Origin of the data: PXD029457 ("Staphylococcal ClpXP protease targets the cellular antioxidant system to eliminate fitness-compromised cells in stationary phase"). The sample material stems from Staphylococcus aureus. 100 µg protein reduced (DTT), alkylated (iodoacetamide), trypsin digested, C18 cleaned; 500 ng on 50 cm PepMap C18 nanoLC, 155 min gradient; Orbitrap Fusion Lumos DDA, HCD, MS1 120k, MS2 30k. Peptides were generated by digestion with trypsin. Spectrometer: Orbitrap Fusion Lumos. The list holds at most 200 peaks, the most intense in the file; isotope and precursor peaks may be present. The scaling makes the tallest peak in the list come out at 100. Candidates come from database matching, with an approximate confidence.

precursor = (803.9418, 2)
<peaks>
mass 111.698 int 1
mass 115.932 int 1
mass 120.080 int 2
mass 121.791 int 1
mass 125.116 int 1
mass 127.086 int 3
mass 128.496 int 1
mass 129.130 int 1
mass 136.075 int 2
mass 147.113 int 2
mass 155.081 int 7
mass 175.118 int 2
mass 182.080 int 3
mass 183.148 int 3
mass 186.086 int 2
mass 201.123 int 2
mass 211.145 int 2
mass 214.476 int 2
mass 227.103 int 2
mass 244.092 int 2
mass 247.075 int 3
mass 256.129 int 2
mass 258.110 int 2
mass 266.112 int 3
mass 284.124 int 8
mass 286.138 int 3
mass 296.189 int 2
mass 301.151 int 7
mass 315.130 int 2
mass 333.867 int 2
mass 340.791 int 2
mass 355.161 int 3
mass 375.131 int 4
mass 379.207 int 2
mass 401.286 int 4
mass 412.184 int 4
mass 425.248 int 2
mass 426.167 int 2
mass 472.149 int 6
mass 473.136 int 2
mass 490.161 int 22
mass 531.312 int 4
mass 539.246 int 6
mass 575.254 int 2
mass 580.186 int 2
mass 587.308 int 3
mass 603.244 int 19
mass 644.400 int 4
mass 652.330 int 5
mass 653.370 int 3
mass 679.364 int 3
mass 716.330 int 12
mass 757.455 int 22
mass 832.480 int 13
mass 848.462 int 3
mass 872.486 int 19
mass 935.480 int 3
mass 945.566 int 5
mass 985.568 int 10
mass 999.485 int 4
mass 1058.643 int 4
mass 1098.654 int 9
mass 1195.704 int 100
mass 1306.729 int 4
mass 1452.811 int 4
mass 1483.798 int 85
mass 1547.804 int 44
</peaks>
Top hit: GPEQPLIDGLADILR - 99%
Modified residues: none
Elemental formula: C71H119N19O23
Monoisotopic mass: 1605.8726 Da
Precursor mass error: -2.2 ppm
Intensity explained: 40%
Cleavages seen: 9 of 14
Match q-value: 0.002
Protein: Phosphoribosylamine--glycine ligase (purD, P65895)
Position in protein: 70-84
Organism: Staphylococcus aureus
Measured neutral mass: 1605.869 Da
Peptide ends: one end was not made by the enzyme
Stretches of unproven order: G1-P2, G9-D12
Explained peaks: 127.086 a2; 155.081 b2; 175.118 y1; 256.129 a3; 266.112 b3-H2O; 284.124 b3; 286.138 internal-IDG; 355.161 internal-PEQ; 401.286 y3; 412.184 b4; 653.370 y12-H2O^2; 757.455 y7; 872.486 y8; 985.568 y9; 1098.654 y10; 1195.704 y11; 1306.729 y12-NH3; 1452.811 y13